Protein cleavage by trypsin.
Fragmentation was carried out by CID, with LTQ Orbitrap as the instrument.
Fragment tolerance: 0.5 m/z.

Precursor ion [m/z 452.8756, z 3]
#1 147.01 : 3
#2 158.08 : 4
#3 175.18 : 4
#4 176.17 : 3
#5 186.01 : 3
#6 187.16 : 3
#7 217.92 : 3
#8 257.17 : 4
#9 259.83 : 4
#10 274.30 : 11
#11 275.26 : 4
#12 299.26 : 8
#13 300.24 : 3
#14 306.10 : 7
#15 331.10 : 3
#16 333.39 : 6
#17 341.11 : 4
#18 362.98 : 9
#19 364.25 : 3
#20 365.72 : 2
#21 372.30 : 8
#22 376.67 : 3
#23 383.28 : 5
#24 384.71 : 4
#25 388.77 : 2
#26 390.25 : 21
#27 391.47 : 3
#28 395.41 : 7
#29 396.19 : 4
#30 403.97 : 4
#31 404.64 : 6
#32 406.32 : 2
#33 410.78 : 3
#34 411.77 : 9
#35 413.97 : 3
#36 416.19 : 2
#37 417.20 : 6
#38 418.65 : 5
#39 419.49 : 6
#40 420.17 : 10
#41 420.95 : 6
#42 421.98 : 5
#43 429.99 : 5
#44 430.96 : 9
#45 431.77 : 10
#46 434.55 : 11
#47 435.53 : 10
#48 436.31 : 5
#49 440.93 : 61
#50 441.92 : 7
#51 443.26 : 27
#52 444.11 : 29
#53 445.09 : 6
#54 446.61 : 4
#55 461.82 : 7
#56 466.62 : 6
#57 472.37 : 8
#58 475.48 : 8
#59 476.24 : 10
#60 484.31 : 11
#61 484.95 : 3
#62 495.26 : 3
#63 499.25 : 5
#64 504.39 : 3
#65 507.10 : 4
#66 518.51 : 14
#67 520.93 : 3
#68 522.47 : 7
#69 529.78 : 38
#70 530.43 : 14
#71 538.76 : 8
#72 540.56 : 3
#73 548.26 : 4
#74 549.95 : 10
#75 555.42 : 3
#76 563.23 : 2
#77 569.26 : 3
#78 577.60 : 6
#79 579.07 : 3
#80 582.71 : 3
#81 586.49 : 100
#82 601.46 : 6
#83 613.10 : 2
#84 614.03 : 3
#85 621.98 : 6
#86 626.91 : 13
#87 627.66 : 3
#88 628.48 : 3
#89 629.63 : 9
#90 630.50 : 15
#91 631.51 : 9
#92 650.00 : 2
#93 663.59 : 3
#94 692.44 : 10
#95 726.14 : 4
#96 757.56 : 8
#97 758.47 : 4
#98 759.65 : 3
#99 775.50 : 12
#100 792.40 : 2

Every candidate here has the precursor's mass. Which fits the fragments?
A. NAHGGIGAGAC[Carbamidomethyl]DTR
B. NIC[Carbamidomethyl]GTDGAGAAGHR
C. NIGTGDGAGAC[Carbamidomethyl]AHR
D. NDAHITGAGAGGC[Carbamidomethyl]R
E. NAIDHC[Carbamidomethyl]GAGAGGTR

NAIDHC[Carbamidomethyl]GAGAGGTR, choice E. The matched b and y ions number 8 for A, 5 for B, 5 for C, 6 for D and 16 for E.

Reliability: 99%
Fragment matches:
m/z 175.18: y1
m/z 390.25: y4
m/z 518.51: y6
m/z 472.37: y10 2+
m/z 529.78: y11 2+
m/z 586.49: y12 2+
m/z 186.01: b2
m/z 299.26: b3
m/z 420.17: b8 2+
m/z 484.31: b10 2+
m/z 443.26: y5-H2O